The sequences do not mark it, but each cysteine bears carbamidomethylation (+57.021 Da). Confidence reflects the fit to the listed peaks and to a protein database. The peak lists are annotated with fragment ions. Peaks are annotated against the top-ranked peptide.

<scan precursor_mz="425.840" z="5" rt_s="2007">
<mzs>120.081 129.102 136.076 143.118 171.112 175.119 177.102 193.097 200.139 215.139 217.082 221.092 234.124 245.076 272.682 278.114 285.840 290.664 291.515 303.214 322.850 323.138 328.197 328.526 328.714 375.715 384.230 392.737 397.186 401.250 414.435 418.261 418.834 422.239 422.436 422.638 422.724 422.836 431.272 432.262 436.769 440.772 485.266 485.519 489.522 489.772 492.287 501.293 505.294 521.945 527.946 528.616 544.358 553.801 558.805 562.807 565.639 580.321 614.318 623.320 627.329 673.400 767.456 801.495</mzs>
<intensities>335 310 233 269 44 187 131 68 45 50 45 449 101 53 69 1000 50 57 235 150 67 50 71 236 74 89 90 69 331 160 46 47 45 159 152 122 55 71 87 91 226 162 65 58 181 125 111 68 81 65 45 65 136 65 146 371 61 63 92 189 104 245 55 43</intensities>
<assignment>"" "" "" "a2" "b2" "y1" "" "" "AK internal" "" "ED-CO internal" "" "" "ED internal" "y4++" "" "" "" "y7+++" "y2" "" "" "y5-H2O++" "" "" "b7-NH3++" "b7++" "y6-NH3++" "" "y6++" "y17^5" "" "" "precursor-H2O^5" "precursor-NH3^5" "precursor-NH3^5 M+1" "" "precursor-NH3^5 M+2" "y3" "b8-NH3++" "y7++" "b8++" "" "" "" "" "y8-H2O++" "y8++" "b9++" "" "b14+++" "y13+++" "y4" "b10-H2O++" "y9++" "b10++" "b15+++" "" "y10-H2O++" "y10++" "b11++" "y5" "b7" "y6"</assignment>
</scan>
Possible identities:
  GLKRSPQLEDEAKELQKR - 0.99
Mods: none
Theoretical neutral mass: 2124.1651 Da
Explained intensity: 52%
Bonds covered: 14 of 17
Protein match: Proenkephalin-A (PENK, P01210)
Protein's organism: Homo sapiens

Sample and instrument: Sample origin: Homo sapiens. The proteins were cleaved with trypsin. Fragmentation = HCD.